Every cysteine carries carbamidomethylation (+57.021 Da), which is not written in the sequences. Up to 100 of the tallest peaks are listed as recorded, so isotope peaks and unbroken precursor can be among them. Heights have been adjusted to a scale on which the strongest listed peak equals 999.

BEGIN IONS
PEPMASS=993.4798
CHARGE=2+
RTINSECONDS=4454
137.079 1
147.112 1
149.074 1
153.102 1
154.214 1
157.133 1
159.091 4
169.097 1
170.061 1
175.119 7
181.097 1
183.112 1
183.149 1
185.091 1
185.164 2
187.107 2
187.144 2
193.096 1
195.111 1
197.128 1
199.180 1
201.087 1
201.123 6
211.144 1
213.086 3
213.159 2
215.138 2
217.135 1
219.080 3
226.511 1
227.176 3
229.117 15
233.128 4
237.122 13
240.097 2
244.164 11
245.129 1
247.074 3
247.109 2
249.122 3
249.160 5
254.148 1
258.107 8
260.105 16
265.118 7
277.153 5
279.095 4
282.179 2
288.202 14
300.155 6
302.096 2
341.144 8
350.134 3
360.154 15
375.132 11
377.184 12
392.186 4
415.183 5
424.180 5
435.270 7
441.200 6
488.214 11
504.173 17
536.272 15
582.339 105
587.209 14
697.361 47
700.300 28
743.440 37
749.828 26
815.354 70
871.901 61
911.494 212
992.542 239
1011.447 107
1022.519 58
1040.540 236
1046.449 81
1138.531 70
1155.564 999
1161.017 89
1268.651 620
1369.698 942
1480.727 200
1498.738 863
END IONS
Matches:
- IDMQETIDETLDFFLR (99%)
Modifications: none | Elemental formula: C88H136N20O30S | Calculated mass: 1984.9452 Da | Bonds covered: 13 of 15 | Observed mass: 1984.945 Da | Residues the ladder does not order: I1-D2, T10-L11
Fragment ions:
ion	m/z
y1	175.119
int. TI-CO	187.144
int. TI-H2O	197.128
a2	201.123
int. TI	215.138
int. DM-CO	219.080
b2	229.117
int. QE-H2O	240.097
int. DM	247.074
int. QE	258.107
int. MQ	260.105
y2	288.202
b3	360.154
int. DMQ	375.132
y3	435.270
b4	488.214
int. DMQE	504.173
y4	582.339
y5	697.361
b6-H2O	700.300
y7	911.494
y8-H2O	1022.519
y8	1040.540
y9-NH3	1138.531
y9	1155.564
y10	1268.651
y11	1369.698
y12-H2O	1480.727
y12	1498.738

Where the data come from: Protease for the digest: trypsin. Spectrometer: Q Exactive.